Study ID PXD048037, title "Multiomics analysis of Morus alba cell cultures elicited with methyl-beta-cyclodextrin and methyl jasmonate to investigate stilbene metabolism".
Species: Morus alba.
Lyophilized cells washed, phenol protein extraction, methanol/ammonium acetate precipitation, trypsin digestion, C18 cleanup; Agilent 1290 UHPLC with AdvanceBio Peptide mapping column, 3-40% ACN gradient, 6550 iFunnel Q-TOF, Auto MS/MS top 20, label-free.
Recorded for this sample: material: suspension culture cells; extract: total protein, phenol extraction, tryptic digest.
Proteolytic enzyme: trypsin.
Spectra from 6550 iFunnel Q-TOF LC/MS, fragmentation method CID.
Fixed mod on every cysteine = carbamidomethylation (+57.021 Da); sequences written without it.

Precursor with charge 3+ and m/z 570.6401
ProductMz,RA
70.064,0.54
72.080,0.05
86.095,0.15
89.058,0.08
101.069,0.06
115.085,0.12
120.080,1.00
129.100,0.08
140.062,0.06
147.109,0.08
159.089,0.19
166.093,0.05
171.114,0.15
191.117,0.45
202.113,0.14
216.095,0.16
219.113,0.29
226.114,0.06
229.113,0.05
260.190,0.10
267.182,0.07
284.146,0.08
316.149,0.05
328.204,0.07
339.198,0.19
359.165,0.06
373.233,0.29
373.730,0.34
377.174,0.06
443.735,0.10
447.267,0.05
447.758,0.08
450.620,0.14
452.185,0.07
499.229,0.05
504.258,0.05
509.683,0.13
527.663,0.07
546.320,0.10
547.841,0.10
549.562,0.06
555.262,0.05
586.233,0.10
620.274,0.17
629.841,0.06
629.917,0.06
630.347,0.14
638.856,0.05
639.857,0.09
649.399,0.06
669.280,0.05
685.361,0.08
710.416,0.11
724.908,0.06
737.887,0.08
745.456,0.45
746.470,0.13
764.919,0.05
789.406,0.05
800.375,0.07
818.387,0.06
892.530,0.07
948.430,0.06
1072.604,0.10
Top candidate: AFSQWPTFPQIFIK
Match confidence: good, 90%
Alternative assignments: none
Modifications: none
Elemental formula: C86H120N18O19
Intensity explained: 52%
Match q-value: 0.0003
From protein: Monothiol glutaredoxin-S15 (L484_005131, W9QF66)
Location: 122-135
Measured neutral mass: 1708.898 Da
Stretches of unproven order: A1-F2, S3-Q4, P6-T7, P9-K14
Matched peaks: 70.064 [immonium P]; 86.095 [immonium L/I]; 101.069 [immonium Q]; 120.080 [immonium F]; 159.089 [immonium W]; 191.117 [a_2]; 219.113 [b_2]; 373.233 [y_6++]; 499.229 [internal-SQWP]; 620.274 [b_5]; 629.841 [y_10-H2O++]; 630.347 [y_10-NH3++]; 638.856 [y_10++]; 737.887 [y_12-NH3++]; 745.456 [y_6]; 800.375 [b_7-H2O]; 818.387 [b_7]; 892.530 [y_7]; 948.430 [b_8-NH3]; 1072.604 [y_9-H2O]